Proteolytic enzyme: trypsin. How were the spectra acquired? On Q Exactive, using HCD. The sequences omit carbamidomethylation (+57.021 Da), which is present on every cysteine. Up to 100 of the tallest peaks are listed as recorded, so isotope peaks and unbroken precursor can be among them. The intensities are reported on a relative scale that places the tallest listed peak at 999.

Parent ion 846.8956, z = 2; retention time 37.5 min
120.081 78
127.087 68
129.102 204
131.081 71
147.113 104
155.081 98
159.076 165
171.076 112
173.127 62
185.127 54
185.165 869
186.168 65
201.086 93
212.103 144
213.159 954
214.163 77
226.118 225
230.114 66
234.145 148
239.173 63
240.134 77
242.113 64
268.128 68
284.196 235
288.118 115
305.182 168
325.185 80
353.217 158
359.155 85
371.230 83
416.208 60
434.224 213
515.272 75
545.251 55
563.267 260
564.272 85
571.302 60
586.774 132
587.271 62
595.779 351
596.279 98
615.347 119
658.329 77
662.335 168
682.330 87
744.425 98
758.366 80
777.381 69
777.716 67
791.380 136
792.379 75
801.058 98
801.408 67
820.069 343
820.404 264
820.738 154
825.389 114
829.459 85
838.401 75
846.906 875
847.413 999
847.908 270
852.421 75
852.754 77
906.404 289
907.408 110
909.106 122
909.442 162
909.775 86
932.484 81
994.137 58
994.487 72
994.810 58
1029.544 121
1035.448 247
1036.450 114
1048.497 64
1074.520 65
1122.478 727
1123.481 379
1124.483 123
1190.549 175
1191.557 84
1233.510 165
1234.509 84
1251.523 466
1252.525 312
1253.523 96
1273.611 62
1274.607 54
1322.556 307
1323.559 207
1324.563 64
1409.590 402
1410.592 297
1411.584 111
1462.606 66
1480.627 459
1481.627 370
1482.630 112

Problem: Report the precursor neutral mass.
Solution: M = (m/z − 1.00728) × 2 = 1691.777 Da.

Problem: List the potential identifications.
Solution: {"VLASAESEDEVEEASK": "99%"}

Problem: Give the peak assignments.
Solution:
147.113 → y(1)
234.145 → y(2)
305.182 → y(3)
434.224 → y(4)
563.267 → y(5)
662.335 → y(6)
791.380 → y(7)
906.404 → y(8)
1035.448 → y(9)
1122.478 → y(10)
1251.523 → y(11)
1322.556 → y(12)
1409.590 → y(13)
1480.627 → y(14)
213.159 → b(2)
284.196 → b(3)
371.230 → b(4)
571.302 → b(6)
129.102 → y(1)-18
545.251 → y(5)-18
1233.510 → y(11)-18
1462.606 → y(14)-18
353.217 → b(4)-18
185.165 → a(2)
131.081 → internal AS-28
159.076 → internal AS
185.127 → internal LA
201.086 → internal AE
212.103 → internal ASA-18
230.114 → internal ASA
288.118 → internal SAE
359.155 → internal ASAE
186.168 → a(2) isotope
214.163 → b(2) isotope
564.272 → y(5) isotope
792.379 → y(7) isotope
907.408 → y(8) isotope
1036.450 → y(9) isotope
1123.481 → y(10) isotope
1124.483 → y(10) 2nd isotope
1234.509 → y(11)-18 isotope
1252.525 → y(11) isotope
1253.523 → y(11) 2nd isotope
1323.559 → y(12) isotope
1324.563 → y(12) 2nd isotope
1410.592 → y(13) isotope
1411.584 → y(13) 2nd isotope
1481.627 → y(14) isotope
1482.630 → y(14) 2nd isotope

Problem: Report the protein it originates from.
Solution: Collagen alpha-5(VI) chain (COL6A5, A8TX70), residues 140 to 155.

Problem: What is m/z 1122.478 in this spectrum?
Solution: The peak at m/z 1122.478 comes from y(10), that is, the last 10 residues (SEDEVEEASK), charge 1+.